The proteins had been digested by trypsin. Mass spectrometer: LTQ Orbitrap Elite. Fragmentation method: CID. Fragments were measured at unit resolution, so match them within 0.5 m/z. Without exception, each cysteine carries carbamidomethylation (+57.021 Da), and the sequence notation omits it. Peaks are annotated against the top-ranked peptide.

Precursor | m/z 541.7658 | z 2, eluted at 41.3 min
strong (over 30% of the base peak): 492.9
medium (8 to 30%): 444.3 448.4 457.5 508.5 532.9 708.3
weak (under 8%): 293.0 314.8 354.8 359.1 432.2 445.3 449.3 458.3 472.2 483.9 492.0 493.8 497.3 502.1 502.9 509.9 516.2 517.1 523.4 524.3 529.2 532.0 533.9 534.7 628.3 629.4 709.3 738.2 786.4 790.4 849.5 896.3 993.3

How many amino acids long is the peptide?
9 residues in total.

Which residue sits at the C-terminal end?
The residue is lysine (K).

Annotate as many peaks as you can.
m/z 444.3: y4
m/z 359.1: b3 +SRD
m/z 472.2: b4 +L
m/z 849.5: b7 +S(+79.97)PI
m/z 708.3: a6
m/z 492.9: p-H3PO4^2+
m/z 532.9: p-H2O^2+
m/z 445.3: y4 isotope

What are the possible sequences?
SRDLS(+79.97)PISK - probable